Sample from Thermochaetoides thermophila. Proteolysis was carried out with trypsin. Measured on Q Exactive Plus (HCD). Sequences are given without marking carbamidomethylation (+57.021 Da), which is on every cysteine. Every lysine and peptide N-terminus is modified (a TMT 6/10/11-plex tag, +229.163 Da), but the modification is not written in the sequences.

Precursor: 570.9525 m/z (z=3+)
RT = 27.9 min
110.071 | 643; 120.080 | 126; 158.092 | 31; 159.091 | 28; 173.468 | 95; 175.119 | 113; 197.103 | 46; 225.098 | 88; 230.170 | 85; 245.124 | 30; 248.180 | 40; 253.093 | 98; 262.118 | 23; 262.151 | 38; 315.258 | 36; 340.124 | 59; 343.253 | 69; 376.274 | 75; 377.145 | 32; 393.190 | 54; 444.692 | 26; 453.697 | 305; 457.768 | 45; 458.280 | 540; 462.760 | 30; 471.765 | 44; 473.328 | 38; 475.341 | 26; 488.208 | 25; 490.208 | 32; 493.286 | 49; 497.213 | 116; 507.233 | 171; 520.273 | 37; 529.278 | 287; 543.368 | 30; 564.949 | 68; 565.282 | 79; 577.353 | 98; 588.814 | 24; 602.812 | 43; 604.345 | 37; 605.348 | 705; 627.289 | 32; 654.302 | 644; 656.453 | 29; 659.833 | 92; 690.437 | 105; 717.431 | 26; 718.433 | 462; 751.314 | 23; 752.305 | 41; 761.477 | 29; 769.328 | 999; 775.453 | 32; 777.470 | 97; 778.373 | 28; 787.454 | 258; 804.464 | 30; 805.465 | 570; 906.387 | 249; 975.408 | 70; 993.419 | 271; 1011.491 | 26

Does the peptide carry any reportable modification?
Nope.

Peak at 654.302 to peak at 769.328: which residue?
The difference is 115.026, which corresponds to aspartate (D), residue mass 115.027.

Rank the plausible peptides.
IDFLSHDFNMSR (0.99)

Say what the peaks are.
- y1, 175.119
- y2, 262.151
- y3, 393.190
- y4, 507.233
- y5, 654.302
- y6, 769.328
- y7, 906.387
- y7++, 453.697
- y8, 993.419
- y8++, 497.213
- y10++, 627.289
- b1, 343.253
- b2, 458.280
- b3, 605.348
- b4, 718.433
- b5, 805.465
- b6++, 471.765
- b7++, 529.278
- b8++, 602.812
- b9++, 659.833
- y1-NH3, 158.092
- y2-NH3, 245.124
- y4-NH3, 490.208
- y6-H2O, 751.314
- y6-NH3, 752.305
- y7-H2O++, 444.692
- y8-H2O, 975.408
- y8-H2O++, 488.208
- b5-H2O, 787.454
- b6-H2O++, 462.760
- b7-H2O++, 520.273
- a1, 315.258
- a3, 577.353
- a4, 690.437
- a5, 777.470
- parent-H2O+++, 564.949
- parent-NH3+++, 565.282
- int(SH-CO), 197.103
- int(SH), 225.098
- int(HD), 253.093
- int(FN), 262.118
- int(SHD), 340.124
- int(DFN), 377.145
- imm H, 110.071
- imm F, 120.080
- cleaved tag, 230.170

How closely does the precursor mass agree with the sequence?
Calc. m/z 570.9539, error -2.4 ppm.

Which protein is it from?
Putative TATA binding protein interacting protein (CTHT_0027780, G0S784, Chaetomium thermophilum), residues 45 to 56.

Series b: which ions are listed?
b1, b2, b3, b4, b5, b6, b7, b8 and b9.

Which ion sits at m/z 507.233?
m/z 507.233 is assigned as y4, that is, the last 4 residues (NMSR), charge 1+.